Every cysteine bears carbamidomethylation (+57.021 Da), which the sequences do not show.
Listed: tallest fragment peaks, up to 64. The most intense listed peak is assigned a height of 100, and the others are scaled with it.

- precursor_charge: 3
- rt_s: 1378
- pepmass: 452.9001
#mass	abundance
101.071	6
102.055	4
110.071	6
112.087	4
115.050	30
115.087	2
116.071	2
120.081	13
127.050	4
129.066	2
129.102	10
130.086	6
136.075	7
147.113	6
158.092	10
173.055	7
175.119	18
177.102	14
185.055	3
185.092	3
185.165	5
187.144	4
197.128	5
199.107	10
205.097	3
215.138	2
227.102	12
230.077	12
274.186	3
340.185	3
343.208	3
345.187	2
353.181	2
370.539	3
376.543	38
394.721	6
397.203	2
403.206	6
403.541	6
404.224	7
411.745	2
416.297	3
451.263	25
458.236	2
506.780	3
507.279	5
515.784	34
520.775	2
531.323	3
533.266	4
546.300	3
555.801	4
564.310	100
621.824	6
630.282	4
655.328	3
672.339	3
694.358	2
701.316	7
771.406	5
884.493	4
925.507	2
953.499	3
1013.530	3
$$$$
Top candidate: GGDPELVRETQR
Match confidence: very strong
Not ruled out: none
Elemental formula: C55H93N19O21
Calculated monoisotopic mass: 1355.6793 Da
Mass error: -0.6 ppm
Matched intensity: 69%
Cleavages seen: 9 of 11
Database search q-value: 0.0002
From protein: Serine--tRNA ligase, cytoplasmic (SARS1, A0A671UBC4)
Position in protein: 55-66
Protein's organism: Sparus aurata
Residues whose order the peaks leave open: T10-Q11
Annotation:
101.071	Q immonium
102.055	E immonium
112.087	R-NH3 immonium
115.050	b2
158.092	y1-NH3
173.055	int GD
175.119	y1
199.107	int PE-CO
227.102	int PE
230.077	b3
340.185	int PEL
345.187	y5++
376.543	y9+++
394.721	y6++
404.224	y3
451.263	y7++
506.780	y8-H2O++
515.784	y8++
533.266	y4
555.801	y9-NH3++
564.310	y9++
621.824	y10++
672.339	y5-NH3
771.406	y6-NH3
884.493	y7-NH3
1013.530	y8-NH3

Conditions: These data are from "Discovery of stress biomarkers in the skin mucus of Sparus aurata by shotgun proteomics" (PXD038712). Source organism: Sparus aurata. The sample: material: skin mucus; treatment: hypoxia. Protease for the digest: trypsin. Mass spectrometer used: Q Exactive.